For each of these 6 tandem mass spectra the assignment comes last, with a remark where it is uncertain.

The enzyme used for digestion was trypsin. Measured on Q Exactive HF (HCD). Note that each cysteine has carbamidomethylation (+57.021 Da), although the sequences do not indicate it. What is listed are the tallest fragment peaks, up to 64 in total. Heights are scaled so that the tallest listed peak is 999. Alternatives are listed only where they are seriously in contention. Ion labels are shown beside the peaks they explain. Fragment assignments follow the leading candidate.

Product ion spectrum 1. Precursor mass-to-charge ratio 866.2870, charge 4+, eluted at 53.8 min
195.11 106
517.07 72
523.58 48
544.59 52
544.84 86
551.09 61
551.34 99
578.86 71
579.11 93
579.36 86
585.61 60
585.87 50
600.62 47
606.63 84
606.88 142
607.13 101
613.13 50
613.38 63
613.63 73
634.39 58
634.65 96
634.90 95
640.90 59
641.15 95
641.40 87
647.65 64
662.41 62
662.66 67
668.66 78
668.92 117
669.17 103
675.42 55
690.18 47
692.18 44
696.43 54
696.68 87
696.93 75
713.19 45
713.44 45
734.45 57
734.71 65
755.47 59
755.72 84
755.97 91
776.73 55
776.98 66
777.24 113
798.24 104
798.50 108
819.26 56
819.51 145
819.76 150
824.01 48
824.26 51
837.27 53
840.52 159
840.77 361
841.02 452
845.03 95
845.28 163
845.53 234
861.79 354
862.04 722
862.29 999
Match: no peptide assigned

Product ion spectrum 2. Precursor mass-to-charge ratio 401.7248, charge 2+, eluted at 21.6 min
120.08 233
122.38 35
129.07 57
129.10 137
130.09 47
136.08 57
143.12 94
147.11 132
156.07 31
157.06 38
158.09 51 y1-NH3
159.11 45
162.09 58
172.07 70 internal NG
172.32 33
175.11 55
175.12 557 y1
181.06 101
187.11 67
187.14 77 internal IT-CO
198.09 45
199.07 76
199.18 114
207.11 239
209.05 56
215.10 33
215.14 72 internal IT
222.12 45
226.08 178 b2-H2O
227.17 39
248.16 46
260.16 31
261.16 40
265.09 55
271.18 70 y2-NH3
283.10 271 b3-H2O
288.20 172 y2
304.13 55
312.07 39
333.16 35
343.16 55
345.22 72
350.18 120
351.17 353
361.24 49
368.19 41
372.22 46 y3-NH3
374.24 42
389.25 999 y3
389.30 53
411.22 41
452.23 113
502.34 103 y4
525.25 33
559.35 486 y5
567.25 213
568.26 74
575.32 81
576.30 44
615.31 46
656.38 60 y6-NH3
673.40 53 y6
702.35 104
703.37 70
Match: ENGITIR
Est. probability: 99%
Competing matches: none
Modified residues: none
Share of listed intensity explained: 46%
Bond coverage: 6 of 6
Order not fixed by the main ion series: none

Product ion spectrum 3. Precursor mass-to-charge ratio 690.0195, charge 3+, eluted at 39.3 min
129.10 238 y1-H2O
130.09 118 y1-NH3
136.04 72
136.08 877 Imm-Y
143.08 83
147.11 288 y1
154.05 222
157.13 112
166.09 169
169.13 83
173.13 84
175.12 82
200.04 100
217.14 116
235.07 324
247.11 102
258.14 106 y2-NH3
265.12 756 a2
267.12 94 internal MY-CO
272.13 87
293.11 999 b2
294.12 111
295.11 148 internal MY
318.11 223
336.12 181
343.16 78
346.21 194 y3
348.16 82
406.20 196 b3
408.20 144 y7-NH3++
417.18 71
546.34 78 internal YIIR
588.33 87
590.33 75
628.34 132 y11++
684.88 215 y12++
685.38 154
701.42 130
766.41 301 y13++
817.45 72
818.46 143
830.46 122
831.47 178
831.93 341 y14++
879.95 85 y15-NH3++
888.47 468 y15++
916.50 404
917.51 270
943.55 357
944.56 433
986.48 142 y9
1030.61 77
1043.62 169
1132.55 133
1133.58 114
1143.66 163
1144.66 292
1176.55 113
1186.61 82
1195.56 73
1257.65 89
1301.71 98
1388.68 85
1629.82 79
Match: YEIMYIIRPGVEEEAQK
Est. probability: 99%
Competing matches: none
Modified residues: none
Share of listed intensity explained: 48%
Bond coverage: 8 of 16
Order not fixed by the main ion series: Y1-E2, I7-R8, P9-E14, A15-Q16

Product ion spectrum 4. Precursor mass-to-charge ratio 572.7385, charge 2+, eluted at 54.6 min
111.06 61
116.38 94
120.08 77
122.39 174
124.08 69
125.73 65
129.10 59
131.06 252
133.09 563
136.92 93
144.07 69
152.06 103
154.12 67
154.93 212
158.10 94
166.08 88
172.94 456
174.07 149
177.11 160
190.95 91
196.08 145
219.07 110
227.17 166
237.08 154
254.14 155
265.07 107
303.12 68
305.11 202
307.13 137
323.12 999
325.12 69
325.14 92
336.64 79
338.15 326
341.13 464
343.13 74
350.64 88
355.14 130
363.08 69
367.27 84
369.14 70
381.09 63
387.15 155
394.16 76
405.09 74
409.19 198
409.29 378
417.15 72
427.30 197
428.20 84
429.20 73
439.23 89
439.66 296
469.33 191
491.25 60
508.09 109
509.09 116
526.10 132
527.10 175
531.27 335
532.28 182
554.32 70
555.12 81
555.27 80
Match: none found

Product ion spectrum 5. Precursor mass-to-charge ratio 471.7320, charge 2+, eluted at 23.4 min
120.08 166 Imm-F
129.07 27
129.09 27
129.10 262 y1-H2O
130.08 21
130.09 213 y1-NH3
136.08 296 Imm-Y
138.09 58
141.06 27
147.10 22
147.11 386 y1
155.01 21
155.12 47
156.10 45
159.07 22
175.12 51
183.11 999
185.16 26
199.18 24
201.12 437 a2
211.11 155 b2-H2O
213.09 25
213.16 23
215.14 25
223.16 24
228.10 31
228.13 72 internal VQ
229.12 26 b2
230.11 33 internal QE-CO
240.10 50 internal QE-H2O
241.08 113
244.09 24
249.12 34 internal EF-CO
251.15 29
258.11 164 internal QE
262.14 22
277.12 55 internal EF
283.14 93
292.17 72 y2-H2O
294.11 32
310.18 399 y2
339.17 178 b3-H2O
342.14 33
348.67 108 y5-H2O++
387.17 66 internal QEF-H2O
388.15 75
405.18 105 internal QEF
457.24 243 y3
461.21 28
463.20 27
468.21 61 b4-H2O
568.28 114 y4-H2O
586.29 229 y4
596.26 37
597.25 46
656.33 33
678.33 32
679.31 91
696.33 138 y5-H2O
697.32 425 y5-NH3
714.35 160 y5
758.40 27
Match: EVQEFYK
Est. probability: 90%
Competing matches: none
Modified residues: none
Share of listed intensity explained: 67%
Bond coverage: 5 of 6
Order not fixed by the main ion series: E1-V2

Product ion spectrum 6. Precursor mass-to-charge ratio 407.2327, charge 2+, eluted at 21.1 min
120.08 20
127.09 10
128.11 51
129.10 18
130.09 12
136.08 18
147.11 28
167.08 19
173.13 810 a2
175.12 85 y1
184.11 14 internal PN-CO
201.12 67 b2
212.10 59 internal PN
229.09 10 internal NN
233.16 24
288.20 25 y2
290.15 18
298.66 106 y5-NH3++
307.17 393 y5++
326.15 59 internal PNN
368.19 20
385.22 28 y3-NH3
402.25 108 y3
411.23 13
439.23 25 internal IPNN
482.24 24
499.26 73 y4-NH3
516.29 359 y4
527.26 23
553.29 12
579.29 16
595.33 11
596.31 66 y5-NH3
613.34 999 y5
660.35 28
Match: SIPNNLR
Est. probability: 90%
Competing matches: none
Modified residues: none
Share of listed intensity explained: 90%
Bond coverage: 5 of 6
Order not fixed by the main ion series: S1-I2